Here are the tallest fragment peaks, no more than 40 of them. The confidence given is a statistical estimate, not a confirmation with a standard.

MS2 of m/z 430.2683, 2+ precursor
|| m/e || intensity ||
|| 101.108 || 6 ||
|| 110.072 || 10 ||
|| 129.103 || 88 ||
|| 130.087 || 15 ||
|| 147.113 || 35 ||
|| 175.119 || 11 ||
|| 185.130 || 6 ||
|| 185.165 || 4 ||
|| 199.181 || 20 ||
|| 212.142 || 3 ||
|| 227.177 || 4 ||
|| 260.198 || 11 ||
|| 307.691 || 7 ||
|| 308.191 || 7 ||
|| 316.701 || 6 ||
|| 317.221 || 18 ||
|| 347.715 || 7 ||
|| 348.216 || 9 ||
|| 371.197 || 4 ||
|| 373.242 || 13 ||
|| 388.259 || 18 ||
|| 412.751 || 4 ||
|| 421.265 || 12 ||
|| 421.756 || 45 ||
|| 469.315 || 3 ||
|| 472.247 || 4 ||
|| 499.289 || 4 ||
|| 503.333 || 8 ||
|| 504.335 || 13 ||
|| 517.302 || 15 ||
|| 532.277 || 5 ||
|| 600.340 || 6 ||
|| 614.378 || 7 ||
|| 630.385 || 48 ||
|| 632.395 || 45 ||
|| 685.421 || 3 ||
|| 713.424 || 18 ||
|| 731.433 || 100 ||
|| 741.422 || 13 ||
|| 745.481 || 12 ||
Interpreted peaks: 147.113: y1 +K | 260.198: y2 +L | 317.221: y3 +G | 388.259: y4 +A | 517.302: y5 +E | 630.385: y6 +L | 731.433: y7 +T | 600.340: b6 | 713.424: b7 +L | 129.103: y1-H2O | 130.087: y1-NH3 | 499.289: y5-H2O | 212.142: b2-H2O | 348.216: b7-H2O²⁺ | 101.108: a1 | 421.265: p-H2O²⁺ | 421.756: p-NH3²⁺ | 371.197: LEAG internal
Sequence: KTLEAGLK - 0.99
Modifications: none; Elemental formula: C38H70N10O12; Precursor error: +5.3 ppm; Bond coverage: 7 of 7; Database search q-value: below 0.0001; Protein: Large ribosomal subunit assembly factor BipA (typA, Q729W6); Protein positions: 120-127; Observed mass: 858.522 Da; Residues whose order the peaks leave open: none

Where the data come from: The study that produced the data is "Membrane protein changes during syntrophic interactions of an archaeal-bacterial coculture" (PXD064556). The study's record names Nitratidesulfovibrio vulgaris str. Hildenborough and Methanococcus maripaludis S2. The sample: material: whole cells; medium: CCMA medium, anaerobic, 37 °C; time: stationary phase. Proteins were cut into peptides with trypsin. The spectra come from Orbitrap Exploris 480, and fragmentation was by HCD.